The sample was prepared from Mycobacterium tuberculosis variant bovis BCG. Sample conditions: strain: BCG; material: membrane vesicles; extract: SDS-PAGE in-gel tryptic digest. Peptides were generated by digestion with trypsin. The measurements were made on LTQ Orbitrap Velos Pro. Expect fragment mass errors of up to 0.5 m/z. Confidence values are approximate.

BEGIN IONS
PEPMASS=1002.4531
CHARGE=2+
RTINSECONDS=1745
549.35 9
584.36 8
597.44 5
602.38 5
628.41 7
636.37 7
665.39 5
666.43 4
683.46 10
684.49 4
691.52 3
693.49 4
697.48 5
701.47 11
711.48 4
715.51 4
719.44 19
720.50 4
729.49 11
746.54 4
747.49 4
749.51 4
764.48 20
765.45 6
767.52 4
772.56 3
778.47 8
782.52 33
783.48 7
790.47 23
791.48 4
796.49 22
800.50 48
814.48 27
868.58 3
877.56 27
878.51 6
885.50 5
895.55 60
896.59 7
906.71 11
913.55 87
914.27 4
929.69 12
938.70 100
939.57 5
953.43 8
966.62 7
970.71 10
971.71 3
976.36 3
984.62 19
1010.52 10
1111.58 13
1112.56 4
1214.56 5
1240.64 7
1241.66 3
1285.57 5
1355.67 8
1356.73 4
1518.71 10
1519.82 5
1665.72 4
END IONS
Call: GAPLM(ox)YDETGYAGLSDTAR
Certainty: firm
Formula: C85H130N22O32S; Calculated mass: 2002.8942 Da; Explained intensity: 37%; Species: Mycobacterium tuberculosis; Order not shown by the fragments: G1-A2, P3-L4, G13-L14, S15-R19
Annotated peaks:
549.35: y5
701.47: y7-H2O
719.44: y7
720.50: y7 iso1
764.48: b7
765.45: b7 iso1
790.47: y8
791.48: y8 iso1
929.69: y17-H2O++
938.70: y17++
953.43: y9
976.36: b9-H2O
1010.52: y10
1111.58: y11
1112.56: y11 iso1
1214.56: b11
1240.64: y12
1241.66: y12 iso1
1285.57: b12
1355.67: y13
1356.73: y13 iso1
1518.71: y14
1519.82: y14 iso1
1665.72: y15